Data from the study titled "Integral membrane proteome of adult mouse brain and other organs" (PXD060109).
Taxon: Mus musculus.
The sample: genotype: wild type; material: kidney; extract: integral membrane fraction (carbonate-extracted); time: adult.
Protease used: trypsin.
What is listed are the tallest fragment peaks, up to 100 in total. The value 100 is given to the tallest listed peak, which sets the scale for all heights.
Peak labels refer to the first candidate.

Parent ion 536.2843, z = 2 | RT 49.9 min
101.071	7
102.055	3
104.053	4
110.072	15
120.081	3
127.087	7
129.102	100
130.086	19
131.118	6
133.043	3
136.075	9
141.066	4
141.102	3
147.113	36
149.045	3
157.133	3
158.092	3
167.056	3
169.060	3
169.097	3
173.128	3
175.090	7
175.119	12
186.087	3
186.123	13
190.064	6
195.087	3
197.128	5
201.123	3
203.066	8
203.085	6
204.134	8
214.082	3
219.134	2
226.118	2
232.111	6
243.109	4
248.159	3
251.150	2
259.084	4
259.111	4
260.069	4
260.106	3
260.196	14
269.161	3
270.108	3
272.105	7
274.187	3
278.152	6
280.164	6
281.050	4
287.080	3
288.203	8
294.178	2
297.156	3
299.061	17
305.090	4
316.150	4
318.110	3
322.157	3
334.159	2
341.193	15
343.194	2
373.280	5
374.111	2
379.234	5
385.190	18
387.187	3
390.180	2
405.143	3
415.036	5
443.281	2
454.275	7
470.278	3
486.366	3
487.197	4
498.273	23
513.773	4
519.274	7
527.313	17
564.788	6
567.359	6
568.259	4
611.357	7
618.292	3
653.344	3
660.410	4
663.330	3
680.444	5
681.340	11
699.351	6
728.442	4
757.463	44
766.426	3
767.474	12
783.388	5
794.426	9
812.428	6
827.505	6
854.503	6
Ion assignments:
- imm H, 110.072
- y1-H2O, 129.102
- y1-NH3, 130.086
- imm C(cam), 133.043
- y1, 147.113
- y2-H2O, 186.123
- a1, 190.064
- y2, 204.134
- b2-H2O, 287.080
- b2, 305.090
- y3, 341.193
- b3-H2O, 374.111
- y4, 454.275
- b4-H2O, 487.197
- y5, 567.359
- b5, 618.292
- y6, 680.444
- y7, 767.474
- y8, 854.503
Candidate sequences:
1. [Carbamidomethyl]-C[Carbamidomethyl]SSILLHGK, 90%
Mods: carbamidomethylation on the N-terminus and carbamidomethylation on C1
Formula: C45H78N14O14S
Theoretical neutral mass: 1070.5543 Da
Precursor mass error: -0.2 ppm
Bond coverage: 8 of 8
Source protein: Sodium/potassium-transporting ATPase subunit alpha-1 (Atp1a1, Q8VDN2)
Precursor neutral mass: 1070.554 Da